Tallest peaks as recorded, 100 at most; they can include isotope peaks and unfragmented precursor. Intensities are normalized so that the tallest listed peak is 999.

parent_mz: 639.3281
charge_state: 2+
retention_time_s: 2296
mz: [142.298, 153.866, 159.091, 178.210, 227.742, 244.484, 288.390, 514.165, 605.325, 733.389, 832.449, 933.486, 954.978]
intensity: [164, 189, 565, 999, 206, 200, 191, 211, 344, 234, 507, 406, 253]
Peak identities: immonium W 159.091; y4 605.325; y5 733.389; y6 832.449; y7 933.486
Possible identities:
1) ASWTVQESK(gg)K: 65%
2) ASWTVQESKK(gg): 25%
Same sequence; the site is what is uncertain.
Organism: Homo sapiens; Measured neutral mass: 1276.642 Da

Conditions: Derived from Homo sapiens. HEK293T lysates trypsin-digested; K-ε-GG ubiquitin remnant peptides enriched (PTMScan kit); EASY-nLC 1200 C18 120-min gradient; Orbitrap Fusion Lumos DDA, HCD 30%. Sample details: strain: HEK293T; material: cells; genotype: mysterin ATPase mutant (K2426A/K2775A) overexpression; extract: K-ε-GG ubiquitin remnant peptide enrichment. Digested with trypsin. Fragmentation was carried out by HCD, with Orbitrap Fusion Lumos as the instrument.